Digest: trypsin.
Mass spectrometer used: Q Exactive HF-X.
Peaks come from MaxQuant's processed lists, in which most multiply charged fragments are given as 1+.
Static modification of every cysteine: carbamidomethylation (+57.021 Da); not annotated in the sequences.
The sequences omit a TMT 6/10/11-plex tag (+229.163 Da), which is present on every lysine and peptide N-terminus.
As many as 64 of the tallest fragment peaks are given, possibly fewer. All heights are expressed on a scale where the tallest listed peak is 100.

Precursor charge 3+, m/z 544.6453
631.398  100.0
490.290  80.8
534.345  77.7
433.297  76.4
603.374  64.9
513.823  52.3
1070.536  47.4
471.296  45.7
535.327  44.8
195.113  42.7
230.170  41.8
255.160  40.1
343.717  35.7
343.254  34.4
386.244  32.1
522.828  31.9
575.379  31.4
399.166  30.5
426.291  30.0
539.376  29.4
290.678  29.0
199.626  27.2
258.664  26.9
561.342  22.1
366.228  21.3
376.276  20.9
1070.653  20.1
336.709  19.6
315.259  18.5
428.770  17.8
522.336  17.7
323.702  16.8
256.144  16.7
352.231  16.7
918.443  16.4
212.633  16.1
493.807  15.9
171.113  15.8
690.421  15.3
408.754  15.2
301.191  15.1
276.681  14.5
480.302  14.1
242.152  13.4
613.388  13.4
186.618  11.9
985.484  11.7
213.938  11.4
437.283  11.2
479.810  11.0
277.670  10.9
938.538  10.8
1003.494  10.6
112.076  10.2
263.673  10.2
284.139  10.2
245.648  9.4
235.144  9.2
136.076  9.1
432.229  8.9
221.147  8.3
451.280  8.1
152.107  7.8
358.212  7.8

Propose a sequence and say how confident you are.
IM[Oxidation]LPWDPTGK
Confidence: secure

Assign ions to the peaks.
230.170 whole tag
315.259 a(1)
343.254 b(1)
376.276 y(1)
399.166 int. PWD
426.291 b(2)-64
433.297 y(2)
490.290 b(2)
534.345 y(3)
539.376 b(3)-64
575.379 a(3)
603.374 b(3)
613.388 y(4)-18
631.398 y(4)

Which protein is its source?
Small ribosomal subunit protein uS3 (RPS3, P23396), residues 188 to 197.

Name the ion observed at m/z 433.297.
m/z 433.297 corresponds to y(2), i.e. the last 2 residues (GK), charge 1+.

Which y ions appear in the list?
y1, y2, y3 and y4.

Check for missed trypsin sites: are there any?
No, none.